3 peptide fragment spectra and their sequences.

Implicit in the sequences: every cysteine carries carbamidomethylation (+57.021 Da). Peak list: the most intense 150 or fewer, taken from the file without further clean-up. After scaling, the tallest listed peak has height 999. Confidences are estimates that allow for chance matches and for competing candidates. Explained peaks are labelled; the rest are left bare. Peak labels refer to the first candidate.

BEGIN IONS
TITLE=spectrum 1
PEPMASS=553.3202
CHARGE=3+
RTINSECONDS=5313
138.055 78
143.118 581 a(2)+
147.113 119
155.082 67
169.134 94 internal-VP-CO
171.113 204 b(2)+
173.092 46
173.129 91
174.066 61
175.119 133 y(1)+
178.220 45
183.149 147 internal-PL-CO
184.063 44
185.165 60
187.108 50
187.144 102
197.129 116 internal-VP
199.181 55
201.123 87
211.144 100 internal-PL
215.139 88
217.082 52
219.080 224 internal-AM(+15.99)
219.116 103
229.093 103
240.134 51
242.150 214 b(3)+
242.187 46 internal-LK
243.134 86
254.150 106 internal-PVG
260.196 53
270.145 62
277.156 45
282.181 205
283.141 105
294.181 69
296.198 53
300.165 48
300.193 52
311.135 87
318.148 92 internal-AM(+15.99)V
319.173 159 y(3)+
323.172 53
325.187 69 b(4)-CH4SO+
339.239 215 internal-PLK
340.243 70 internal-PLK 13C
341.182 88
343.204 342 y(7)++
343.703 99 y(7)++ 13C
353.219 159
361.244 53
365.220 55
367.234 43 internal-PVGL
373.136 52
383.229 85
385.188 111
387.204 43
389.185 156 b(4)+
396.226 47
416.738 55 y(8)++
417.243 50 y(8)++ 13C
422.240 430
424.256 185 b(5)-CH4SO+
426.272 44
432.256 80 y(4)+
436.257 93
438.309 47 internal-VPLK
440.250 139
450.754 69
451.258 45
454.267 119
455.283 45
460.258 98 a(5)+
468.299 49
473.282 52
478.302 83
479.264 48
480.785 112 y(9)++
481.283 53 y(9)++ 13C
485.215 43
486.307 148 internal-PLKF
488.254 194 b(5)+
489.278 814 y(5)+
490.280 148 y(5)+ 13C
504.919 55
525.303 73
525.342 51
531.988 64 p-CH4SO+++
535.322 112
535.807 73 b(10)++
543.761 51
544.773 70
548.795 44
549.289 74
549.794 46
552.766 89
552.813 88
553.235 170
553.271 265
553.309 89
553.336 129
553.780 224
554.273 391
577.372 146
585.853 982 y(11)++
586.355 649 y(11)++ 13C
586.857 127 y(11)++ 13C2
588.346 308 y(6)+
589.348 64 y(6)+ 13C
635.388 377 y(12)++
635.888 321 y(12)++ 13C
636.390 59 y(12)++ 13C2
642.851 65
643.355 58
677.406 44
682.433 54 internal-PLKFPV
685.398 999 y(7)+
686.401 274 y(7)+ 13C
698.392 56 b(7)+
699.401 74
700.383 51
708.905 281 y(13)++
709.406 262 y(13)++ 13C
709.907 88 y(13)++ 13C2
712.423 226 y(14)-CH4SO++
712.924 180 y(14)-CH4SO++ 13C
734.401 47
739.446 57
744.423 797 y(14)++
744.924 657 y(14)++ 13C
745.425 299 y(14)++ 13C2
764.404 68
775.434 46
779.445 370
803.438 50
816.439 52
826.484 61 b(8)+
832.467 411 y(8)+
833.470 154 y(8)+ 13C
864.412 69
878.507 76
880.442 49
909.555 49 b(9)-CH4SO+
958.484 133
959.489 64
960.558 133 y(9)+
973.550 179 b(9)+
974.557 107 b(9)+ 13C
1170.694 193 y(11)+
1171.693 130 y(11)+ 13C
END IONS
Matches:
1. GLAM(+15.99)VPLKFPVGLGSR - very strong
Elemental formula: C76H128N20O19S; Protein: Aldehyde oxidase (AOX1, Q06278); Protein positions: 1006-1021

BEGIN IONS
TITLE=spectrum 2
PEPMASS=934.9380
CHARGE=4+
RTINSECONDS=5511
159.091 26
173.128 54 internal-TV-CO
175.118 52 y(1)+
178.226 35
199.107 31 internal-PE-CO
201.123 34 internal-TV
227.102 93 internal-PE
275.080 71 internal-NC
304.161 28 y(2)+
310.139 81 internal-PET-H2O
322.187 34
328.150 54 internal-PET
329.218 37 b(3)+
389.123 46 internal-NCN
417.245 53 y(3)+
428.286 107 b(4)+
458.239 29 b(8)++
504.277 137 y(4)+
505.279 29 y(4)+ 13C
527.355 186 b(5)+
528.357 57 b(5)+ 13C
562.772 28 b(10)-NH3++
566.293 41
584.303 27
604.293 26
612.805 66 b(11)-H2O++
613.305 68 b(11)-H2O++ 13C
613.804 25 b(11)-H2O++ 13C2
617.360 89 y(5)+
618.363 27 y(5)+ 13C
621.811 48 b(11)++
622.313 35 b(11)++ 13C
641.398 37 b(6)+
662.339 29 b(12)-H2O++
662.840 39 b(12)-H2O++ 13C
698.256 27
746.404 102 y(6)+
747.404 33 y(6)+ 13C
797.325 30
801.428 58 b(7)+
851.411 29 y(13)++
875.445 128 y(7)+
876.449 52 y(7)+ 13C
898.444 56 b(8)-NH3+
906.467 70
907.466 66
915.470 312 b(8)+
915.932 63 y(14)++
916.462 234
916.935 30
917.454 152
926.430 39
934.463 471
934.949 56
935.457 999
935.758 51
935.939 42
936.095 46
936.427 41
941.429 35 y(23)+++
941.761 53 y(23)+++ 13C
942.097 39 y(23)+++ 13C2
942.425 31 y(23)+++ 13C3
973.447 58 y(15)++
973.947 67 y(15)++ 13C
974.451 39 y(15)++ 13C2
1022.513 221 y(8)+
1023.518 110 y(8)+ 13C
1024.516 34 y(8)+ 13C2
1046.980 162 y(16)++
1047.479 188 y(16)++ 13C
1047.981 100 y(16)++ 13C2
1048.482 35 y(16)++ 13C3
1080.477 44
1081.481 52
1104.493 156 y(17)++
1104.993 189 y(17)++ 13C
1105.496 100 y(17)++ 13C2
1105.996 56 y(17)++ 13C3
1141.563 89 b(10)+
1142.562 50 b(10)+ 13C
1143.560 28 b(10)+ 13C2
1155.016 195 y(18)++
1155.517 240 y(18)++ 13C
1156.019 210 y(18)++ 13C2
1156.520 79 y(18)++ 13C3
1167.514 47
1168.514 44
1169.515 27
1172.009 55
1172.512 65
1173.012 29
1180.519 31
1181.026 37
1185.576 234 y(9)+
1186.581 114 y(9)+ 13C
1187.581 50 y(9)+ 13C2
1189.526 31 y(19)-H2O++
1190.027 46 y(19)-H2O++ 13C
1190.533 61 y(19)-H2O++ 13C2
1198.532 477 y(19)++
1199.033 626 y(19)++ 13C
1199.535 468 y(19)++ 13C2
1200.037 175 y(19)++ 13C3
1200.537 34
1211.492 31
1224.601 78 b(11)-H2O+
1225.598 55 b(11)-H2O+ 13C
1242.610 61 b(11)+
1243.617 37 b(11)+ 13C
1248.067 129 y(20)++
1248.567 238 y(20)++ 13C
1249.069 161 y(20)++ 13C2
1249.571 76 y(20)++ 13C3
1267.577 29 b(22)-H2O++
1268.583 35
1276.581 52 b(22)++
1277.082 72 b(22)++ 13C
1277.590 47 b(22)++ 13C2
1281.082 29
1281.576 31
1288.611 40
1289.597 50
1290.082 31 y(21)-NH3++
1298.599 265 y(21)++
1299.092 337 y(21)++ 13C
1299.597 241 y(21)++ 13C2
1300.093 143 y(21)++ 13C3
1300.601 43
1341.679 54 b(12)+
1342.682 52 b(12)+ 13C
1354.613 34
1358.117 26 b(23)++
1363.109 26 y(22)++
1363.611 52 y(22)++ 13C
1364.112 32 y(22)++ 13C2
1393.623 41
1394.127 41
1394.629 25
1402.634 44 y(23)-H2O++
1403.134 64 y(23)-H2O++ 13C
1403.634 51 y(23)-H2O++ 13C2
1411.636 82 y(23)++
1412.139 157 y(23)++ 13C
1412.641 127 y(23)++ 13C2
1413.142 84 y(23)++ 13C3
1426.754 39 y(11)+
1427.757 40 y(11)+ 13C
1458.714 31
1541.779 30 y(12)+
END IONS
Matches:
1. KTVVVNCNPETVSTDFDECDKLYFEELSLER - very strong
Elemental formula: C161H250N40O58S2; Protein: Carbamoyl-phosphate synthase [ammonia], mitochondrial (CPS1, P31327); Protein positions: 1009-1039

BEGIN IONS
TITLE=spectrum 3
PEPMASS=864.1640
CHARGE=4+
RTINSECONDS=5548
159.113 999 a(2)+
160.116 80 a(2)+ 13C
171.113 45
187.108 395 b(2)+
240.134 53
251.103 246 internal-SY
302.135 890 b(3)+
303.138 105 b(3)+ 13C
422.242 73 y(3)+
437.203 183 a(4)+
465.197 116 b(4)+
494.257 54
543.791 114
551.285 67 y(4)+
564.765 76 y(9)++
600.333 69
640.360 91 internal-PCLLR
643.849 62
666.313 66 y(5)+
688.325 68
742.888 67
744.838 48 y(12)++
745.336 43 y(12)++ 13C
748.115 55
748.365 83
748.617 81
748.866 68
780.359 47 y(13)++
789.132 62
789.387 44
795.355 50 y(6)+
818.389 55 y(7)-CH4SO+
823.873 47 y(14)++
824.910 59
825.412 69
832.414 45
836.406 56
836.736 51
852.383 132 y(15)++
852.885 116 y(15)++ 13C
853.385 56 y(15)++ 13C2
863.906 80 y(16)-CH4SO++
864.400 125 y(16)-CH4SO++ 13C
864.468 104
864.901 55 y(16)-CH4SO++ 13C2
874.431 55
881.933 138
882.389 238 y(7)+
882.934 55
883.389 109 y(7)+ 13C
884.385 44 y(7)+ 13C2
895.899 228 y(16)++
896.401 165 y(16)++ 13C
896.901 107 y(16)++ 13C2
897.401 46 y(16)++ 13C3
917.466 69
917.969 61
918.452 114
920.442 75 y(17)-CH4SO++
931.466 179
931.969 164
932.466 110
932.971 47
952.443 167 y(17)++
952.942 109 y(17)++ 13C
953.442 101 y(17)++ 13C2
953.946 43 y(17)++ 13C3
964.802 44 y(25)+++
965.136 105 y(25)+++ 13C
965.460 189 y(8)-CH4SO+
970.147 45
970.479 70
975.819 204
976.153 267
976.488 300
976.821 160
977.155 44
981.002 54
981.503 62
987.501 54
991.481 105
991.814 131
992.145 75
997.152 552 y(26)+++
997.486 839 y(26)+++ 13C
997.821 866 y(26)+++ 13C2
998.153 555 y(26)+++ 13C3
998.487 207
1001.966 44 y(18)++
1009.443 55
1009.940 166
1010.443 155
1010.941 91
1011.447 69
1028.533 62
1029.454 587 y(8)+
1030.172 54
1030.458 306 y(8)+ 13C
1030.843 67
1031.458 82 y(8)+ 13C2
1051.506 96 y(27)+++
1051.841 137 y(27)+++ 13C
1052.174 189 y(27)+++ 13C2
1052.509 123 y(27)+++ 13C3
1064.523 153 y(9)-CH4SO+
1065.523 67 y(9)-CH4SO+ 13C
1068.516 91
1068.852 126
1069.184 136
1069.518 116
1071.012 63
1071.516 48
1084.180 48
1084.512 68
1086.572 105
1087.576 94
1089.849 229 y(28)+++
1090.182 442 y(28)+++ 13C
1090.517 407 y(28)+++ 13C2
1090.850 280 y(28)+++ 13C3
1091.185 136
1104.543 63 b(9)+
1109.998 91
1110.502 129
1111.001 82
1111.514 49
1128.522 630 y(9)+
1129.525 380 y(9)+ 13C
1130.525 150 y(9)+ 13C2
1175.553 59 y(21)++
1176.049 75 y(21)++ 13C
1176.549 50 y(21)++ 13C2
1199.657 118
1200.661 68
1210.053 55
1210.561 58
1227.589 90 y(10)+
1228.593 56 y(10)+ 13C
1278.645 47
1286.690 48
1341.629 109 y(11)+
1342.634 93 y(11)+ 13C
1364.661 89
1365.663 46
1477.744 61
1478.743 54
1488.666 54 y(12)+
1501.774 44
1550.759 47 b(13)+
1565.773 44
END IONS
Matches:
1. SVDYPCLLRPSYVLSGSAM(+15.99)NVVFSEDEM(+15.99)KK - very strong
Elemental formula: C150H237N37O50S3; Protein: Carbamoyl-phosphate synthase [ammonia], mitochondrial (CPS1, P31327); Protein positions: 1121-1150

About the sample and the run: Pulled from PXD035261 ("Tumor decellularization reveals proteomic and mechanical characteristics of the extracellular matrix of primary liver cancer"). The sample was prepared from Homo sapiens. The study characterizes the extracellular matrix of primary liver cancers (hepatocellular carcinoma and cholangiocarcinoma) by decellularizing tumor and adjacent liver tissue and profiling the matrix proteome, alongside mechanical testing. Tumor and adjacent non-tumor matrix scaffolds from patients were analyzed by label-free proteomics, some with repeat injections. Protein cleavage by trypsin. Spectra were acquired by HCD fragmentation; the instrument was Orbitrap Fusion Lumos.